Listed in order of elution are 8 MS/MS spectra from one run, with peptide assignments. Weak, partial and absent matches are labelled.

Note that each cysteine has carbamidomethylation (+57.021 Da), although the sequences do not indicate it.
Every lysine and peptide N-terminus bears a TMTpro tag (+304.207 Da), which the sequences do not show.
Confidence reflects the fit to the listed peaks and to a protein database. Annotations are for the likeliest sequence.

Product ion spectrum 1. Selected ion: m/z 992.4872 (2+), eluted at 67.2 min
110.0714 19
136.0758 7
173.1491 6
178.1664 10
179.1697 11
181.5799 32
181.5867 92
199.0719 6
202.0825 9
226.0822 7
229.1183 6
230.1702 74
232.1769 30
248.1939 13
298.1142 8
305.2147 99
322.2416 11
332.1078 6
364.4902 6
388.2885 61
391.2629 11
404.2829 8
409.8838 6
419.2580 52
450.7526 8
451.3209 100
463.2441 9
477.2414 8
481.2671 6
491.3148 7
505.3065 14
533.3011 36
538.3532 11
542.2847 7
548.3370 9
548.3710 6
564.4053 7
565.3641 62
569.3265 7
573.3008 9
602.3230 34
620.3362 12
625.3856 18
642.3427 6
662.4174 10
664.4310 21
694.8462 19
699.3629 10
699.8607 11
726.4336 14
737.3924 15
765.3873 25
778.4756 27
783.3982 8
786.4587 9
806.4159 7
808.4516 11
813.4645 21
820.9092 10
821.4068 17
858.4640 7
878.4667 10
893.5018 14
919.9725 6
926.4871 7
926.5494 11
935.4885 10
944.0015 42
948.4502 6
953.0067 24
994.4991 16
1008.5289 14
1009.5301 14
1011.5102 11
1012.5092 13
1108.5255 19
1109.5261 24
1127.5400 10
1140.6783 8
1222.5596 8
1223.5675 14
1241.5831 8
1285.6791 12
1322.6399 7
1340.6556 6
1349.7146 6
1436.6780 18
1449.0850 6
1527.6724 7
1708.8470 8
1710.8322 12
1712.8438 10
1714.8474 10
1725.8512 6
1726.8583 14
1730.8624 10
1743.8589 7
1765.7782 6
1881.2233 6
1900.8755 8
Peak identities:
ion	m/z
y1	451.3209
y2	565.3641
y3	664.4310
y4	778.4756
y5	893.5018
y6	1008.5289
b1	419.2580
b2	533.3011
y2-NH3	548.3370
b3-H3PO4	602.3230
b4-H3PO4	765.3873
b5-H3PO4	878.4667
b7-H3PO4	1108.5255
b8-H3PO4	1222.5596
a1	391.2629
a2	505.3065
Y immonium	136.0758
cleaved tag	305.2147
y6 isotope	1009.5301
b7-H3PO4 isotope	1109.5261
Best hit: NNS[Phospho]YLDDNVNK, high, 99%
PTMs: phosphorylation on S3 | Order not shown by the fragments: S3-L5

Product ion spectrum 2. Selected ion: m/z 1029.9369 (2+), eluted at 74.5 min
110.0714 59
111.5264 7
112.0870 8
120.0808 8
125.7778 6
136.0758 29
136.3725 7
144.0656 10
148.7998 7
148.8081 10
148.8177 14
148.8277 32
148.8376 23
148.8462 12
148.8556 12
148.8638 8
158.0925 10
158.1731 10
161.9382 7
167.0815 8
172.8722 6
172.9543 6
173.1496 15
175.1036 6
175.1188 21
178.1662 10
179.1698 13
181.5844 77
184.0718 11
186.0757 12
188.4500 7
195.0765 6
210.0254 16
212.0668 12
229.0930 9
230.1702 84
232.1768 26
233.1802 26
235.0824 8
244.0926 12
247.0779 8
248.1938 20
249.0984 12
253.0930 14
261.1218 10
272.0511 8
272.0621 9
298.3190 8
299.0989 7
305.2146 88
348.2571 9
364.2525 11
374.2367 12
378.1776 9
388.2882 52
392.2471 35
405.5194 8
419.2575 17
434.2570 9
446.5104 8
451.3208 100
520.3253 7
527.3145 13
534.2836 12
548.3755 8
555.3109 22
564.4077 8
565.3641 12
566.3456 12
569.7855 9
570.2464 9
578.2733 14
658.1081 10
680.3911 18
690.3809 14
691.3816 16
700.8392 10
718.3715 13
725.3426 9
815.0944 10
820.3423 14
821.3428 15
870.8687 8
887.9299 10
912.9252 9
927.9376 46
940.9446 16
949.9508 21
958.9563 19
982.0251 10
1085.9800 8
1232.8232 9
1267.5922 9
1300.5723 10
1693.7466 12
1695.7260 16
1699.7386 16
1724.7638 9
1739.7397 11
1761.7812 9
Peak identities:
ion	m/z
y1	175.1188
y5	578.2733
y6	725.3426
b1	392.2471
b2	555.3109
b3	718.3715
y1-NH3	158.0925
a1	364.2525
a2	527.3145
a3	690.3809
R-NH3 immonium	112.0870
F immonium	120.0808
Y immonium	136.0758
cleaved tag	305.2146
Best hit: SYYM[Oxidation]S[Phospho]NTSFSQMGR, low, 55% / SYYM[Oxidation]SNTS[Phospho]FSQMGR, very low, 20% / SYYM[Oxidation]SNT[Phospho]SFSQMGR, very low, 15%

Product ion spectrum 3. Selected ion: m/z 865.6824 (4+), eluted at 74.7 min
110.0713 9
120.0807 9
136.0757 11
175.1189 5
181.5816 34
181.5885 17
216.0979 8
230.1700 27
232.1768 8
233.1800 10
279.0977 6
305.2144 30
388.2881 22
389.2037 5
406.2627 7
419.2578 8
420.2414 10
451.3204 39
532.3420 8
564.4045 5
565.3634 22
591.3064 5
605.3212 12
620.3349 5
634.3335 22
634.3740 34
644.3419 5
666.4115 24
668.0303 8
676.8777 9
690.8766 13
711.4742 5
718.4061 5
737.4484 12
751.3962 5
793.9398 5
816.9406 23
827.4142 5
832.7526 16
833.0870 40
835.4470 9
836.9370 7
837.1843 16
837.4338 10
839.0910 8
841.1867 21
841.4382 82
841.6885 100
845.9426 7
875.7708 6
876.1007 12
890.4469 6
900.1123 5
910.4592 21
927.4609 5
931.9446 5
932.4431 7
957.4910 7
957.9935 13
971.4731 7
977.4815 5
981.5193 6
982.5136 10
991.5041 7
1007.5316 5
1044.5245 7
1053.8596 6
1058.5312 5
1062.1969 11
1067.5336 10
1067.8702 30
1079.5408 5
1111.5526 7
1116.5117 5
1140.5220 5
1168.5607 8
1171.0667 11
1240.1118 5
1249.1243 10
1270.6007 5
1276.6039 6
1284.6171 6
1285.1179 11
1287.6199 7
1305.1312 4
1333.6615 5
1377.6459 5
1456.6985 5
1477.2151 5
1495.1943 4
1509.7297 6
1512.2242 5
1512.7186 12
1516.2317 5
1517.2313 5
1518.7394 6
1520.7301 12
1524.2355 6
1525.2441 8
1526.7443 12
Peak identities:
ion	m/z
y1	451.3204
y2	565.3634
y3	666.4115
y4	737.4484
y6	981.5193
b1	406.2627
b3	634.3740
b5	835.4470
b6	982.5136
b7	1111.5526
b8(2+)	634.3335
b9(2+)	690.8766
b18(2+)	1240.1118
y15-H3PO4(2+)	991.5041
precursor-H3PO4(4+)	841.1867
F immonium	120.0807
Y immonium	136.0757
cleaved tag	305.2144
precursor-H3PO4(4+) isotope	841.4382
precursor-H3PO4(4+) 2nd isotope	841.6885
Best hit: TIDSNFERIPSRNNVS[Phospho]TYDEATNK, low, 45% / TIDSNFERIPS[Phospho]RNNVSTYDEATNK, very low, 30% / TIDSNFERIPSRNNVST[Phospho]YDEATNK, very low, 15% / TIDSNFERIPSRNNVSTY[Phospho]DEATNK, very low, 5%

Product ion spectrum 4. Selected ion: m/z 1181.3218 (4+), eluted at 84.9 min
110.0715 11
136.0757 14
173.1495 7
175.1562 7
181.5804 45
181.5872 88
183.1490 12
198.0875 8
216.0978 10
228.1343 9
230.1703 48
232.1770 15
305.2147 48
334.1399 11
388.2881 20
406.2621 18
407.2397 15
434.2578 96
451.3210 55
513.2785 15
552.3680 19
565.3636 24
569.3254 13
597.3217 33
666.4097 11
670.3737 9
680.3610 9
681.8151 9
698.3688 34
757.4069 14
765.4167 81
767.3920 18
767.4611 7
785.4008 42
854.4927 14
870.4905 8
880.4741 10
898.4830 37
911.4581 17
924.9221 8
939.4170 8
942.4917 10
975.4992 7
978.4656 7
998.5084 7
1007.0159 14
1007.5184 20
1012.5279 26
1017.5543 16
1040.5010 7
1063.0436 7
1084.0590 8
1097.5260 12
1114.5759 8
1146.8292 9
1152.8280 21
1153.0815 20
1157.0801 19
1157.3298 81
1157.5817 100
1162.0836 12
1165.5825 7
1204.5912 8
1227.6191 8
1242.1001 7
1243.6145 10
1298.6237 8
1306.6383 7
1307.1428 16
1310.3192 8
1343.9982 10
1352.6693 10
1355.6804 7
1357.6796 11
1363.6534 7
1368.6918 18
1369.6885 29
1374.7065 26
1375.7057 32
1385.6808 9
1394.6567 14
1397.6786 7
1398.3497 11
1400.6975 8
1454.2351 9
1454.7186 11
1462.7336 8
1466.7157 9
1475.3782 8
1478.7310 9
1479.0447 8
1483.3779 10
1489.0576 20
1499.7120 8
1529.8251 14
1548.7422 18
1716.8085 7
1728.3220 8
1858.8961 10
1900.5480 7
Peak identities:
ion	m/z
y1	451.3210
y2	552.3680
y3	666.4097
y4	767.4611
y5	854.4927
y6	1017.5543
y9(2+)	680.3610
y11	1529.8251
y11(2+)	765.4167
b1	434.2578
b2	597.3217
b3	698.3688
b4	785.4008
b5	898.4830
b6	1012.5279
b8	1227.6191
b17(2+)	1063.0436
b22(2+)	1306.6383
y7-H2O	1114.5759
y15-H3PO4(2+)	942.4917
y16-H3PO4(2+)	1007.0159
y19-H3PO4(2+)	1157.5817
b4-H2O	767.3920
b5-H2O	880.4741
a1	406.2621
a2	569.3254
a3	670.3737
a4	757.4069
a5	870.4905
Y immonium	136.0757
cleaved tag	305.2147
y16-H3PO4(2+) isotope	1007.5184
b22(2+) isotope	1307.1428
Best hit: EYTSINTNNSSSVPLGRGESVDEVAS[Phospho]DGIARDYSTNTK, fairly high, 95%
PTMs: phosphorylation on S26 | Order not shown by the fragments: T7-N8, N9-R17, G18-D22, E23-D27, G28-I29, A30-D32

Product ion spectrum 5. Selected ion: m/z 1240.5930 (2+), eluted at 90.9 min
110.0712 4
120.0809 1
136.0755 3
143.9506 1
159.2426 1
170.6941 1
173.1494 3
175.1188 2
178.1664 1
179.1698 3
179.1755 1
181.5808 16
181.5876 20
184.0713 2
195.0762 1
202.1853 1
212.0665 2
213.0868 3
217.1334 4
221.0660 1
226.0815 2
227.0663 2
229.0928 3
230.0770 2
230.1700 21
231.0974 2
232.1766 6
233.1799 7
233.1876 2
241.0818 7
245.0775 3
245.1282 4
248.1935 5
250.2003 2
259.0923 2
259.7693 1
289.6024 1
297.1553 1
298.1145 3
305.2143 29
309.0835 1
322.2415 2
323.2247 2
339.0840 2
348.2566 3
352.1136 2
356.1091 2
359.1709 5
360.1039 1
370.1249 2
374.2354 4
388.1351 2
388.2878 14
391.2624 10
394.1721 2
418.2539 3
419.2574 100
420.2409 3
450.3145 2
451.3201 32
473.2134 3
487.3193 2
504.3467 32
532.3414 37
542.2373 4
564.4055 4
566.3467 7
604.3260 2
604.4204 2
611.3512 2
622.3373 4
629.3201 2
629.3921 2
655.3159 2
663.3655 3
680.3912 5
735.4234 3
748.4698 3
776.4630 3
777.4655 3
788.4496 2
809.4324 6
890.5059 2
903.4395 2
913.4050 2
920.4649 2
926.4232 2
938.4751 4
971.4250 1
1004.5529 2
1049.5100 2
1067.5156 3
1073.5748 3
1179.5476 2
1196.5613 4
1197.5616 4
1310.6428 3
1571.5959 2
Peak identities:
ion	m/z
y1	451.3201
y2	566.3467
y3	680.3912
y4	809.4324
y5	938.4751
y6	1067.5156
y7	1196.5613
b1	419.2574
b2	532.3414
b3	629.3921
b4	776.4630
b5	890.5059
b6	1004.5529
y3-NH3	663.3655
y5-H2O	920.4649
y6-H2O	1049.5100
b7-H3PO4	1073.5748
a1	391.2624
a2	504.3467
a4	748.4698
internal-PF-CO	217.1334
internal-NN	229.0928
internal-ND	230.0770
internal-EE-CO	231.0974
internal-EE-H2O	241.0818
internal-PF	245.1282
internal-EE	259.0923
internal-PFN	359.1709
internal-EEE-H2O	370.1249
internal-EEE	388.1351
internal-PFNN	473.2134
F immonium	120.0809
cleaved tag	305.2143
b4 isotope	777.4655
y7 isotope	1197.5616
Best hit: NIPFNNS[Phospho]IEEEENDK, high, 99%
PTMs: phosphorylation on S7 | Order not shown by the fragments: S7-I8

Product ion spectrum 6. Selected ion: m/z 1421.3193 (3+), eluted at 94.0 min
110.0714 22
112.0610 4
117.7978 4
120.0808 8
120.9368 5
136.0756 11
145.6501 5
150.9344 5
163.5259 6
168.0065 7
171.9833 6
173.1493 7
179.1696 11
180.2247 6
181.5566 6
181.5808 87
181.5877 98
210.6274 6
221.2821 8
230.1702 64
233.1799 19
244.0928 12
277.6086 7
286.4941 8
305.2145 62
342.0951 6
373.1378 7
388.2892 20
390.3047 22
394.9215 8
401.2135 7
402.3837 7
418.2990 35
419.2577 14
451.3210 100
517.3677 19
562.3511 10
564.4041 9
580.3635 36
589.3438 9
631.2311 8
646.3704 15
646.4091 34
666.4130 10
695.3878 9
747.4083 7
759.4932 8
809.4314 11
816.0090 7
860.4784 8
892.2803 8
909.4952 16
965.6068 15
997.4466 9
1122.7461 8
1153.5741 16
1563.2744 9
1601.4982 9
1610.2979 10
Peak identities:
ion	m/z
y1	451.3210
y2	580.3635
y3	695.3878
y4	809.4314
y7	1153.5741
b1	418.2990
b2	517.3677
b3	646.4091
b4	759.4932
y2-H2O	562.3511
a1	390.3047
cleaved tag	305.2145
Best hit: IVEIKDET[Phospho]NDETDNETNDETDNETNDEK, very low, 30% / IVEIKDETNDET[Phospho]DNETNDETDNETNDEK, very low, 20% / IVEIKDETNDETDNETNDET[Phospho]DNETNDEK, very low, 20% / IVEIKDETNDETDNET[Phospho]NDETDNETNDEK, very low, 15%

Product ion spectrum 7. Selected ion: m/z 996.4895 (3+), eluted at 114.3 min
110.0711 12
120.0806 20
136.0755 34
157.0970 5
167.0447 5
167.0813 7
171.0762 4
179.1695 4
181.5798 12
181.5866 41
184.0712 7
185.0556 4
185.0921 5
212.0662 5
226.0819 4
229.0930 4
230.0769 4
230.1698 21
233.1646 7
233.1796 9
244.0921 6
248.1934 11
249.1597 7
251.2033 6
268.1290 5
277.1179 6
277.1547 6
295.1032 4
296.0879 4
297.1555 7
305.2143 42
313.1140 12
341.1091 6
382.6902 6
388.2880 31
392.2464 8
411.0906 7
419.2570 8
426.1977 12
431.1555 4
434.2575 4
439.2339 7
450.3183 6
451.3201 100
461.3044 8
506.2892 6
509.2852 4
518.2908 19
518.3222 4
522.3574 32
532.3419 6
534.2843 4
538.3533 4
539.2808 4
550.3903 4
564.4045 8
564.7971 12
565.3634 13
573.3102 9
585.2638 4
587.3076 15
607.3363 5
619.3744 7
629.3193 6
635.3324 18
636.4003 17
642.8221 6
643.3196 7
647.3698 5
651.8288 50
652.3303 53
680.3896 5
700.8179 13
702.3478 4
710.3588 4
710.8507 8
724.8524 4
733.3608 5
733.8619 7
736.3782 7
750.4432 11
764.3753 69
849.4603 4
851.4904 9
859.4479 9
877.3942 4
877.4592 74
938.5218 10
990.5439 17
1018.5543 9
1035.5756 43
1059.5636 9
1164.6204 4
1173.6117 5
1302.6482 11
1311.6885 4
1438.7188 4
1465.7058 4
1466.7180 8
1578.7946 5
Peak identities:
ion	m/z
y1	451.3201
y2	522.3574
y3	636.4003
y4	750.4432
y5	851.4904
y6	938.5218
y7	1035.5756
y7(2+)	518.2908
y8	1164.6204
y9	1311.6885
b1	392.2464
b2	506.2892
b3	635.3324
b4	764.3753
b5	877.4592
b6	990.5439
y3-NH3	619.3744
y7-NH3	1018.5543
y7-H2O(2+)	509.2852
b5-H2O	859.4479
b7-H3PO4	1059.5636
b8-H3PO4	1173.6117
b9-H3PO4	1302.6482
b10-H3PO4	1465.7058
b11-H3PO4	1578.7946
a3	607.3363
a4	736.3782
a5	849.4603
internal-PS-CO	157.0970
internal-PS-H2O	167.0813
internal-PS	185.0921
internal-NE-H2O	226.0819
internal-NN	229.0930
internal-NE	244.0921
internal-YL-CO	249.1597
internal-FE	277.1179
internal-YL	277.1547
internal-S[Phospho]NE	411.0906
internal-PSTNNA	585.2638
F immonium	120.0806
Y immonium	136.0755
cleaved tag	305.2143
Best hit: SNEELLS[Phospho]NEYLFEPSTNNAK, high, 99%
PTMs: phosphorylation on S7 | Order not shown by the fragments: S7-L11

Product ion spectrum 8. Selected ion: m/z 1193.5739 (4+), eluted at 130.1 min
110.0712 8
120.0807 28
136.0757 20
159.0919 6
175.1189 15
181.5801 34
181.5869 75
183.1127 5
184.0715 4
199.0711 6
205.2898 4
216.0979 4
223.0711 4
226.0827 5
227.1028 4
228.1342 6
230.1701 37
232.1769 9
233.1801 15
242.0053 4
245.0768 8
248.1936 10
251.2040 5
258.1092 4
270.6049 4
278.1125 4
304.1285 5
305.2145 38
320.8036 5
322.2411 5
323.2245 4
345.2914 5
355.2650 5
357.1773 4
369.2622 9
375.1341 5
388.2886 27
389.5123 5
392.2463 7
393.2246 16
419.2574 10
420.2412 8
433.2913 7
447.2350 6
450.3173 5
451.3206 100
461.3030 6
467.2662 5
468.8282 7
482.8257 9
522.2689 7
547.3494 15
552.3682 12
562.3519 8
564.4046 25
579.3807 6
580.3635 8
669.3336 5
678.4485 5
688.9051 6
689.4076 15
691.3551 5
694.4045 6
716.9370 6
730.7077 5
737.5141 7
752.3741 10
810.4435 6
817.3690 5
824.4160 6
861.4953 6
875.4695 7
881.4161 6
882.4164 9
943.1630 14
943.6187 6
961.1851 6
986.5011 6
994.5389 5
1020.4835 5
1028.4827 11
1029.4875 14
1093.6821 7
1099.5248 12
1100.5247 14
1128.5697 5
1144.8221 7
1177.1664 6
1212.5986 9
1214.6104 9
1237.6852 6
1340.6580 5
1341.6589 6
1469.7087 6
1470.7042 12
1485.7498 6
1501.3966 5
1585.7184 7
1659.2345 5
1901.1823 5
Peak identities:
ion	m/z
y1	175.1189
y3	393.2246
y4	522.2689
y5	669.3336
b1	737.5141
b1(2+)	369.2622
b2(2+)	433.2913
b3(2+)	482.8257
b4	1093.6821
b4(2+)	547.3494
y6-CH4SO	752.3741
y7-CH4SO	881.4161
y8-CH4SO	1028.4827
y9-CH4SO	1099.5248
y10-CH4SO	1212.5986
y11-CH4SO	1340.6580
y12-CH4SO	1469.7087
b7-H3PO4(2+)	688.9051
b9-H3PO4(2+)	810.4435
F immonium	120.0807
cleaved tag	305.2145
y8-CH4SO isotope	1029.4875
y9-CH4SO isotope	1100.5247
y11-CH4SO isotope	1341.6589
Best hit: KQVEVS[Phospho]DNEEAADKEEEVTDEQLAFEM[Oxidation]FEFAR, fairly high, 90%
PTMs: phosphorylation on S6 and oxidation on M27 | Order not shown by the fragments: V5-M27, F30-A31

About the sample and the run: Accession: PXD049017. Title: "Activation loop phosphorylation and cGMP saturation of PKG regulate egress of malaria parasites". The origin of the sample is Plasmodium falciparum 3D7. The sample: strain: 3D7; material: schizonts; treatment: compound 2 for 2 h then washout for 15 min; extract: phosphopeptides (SMOAC TiO2 and Fe-NTA), high pH reversed-phase fraction; tmt mix: PKG-GFP control, pkg T695A and pkg T695E lines (rapamycin treated), 3 biological x 2 technical replicates; fraction: 4. The protease here was trypsin. Mass spectrometer Orbitrap Eclipse, fragmentation HCD.